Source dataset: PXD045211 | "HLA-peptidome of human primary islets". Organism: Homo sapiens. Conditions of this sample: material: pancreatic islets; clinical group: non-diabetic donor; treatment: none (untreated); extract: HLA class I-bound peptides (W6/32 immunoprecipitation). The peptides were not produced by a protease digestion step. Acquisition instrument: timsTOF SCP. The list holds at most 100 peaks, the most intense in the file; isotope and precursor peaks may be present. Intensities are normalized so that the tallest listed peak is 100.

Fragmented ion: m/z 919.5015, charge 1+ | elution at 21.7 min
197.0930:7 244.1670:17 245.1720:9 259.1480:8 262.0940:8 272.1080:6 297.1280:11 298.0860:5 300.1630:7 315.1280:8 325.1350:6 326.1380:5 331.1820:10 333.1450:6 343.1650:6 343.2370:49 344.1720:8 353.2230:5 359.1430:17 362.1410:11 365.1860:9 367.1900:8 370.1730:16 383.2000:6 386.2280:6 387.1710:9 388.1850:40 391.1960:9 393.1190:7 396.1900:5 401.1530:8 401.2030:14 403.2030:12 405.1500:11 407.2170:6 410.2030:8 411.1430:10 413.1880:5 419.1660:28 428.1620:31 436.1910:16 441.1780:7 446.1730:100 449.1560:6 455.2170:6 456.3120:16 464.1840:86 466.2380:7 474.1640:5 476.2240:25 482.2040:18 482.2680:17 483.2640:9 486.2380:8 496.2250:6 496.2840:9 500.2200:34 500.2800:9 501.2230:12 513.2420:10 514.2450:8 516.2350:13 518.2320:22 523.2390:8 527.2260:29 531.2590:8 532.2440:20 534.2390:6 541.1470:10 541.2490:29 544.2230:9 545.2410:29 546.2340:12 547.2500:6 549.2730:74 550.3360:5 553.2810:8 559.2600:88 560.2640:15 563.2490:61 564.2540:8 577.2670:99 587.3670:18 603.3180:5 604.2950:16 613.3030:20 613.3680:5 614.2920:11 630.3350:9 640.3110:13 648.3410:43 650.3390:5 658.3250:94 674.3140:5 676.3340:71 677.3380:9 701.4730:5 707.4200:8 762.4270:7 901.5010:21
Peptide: GTSSMIVPK
How sure: confident
Modified residues: none
Error: +10.6 ppm
Intensity explained: 46%
Bond coverage: 4 of 8
Protein: F-box/WD repeat-containing protein 1A (BTRC, Q9Y297)
Protein positions: 114-122
Taxon: Homo sapiens
Measured neutral mass: 918.494 Da
Peak identities: y2 = 244.1670, b4-H2O = 315.1280, b4 = 333.1450, y3 = 343.2370, a5 = 436.1910, b5-H2O = 446.1730, y4 = 456.3120, b5 = 464.1840, a6 = 549.2730, b6-H2O = 559.2600, b6-H2O iso1 = 560.2640, b6 = 577.2670, y5 = 587.3670, a7 = 648.3410, b7-H2O = 658.3250, b7 = 676.3340, b7 iso1 = 677.3380, prec-H2O = 901.5010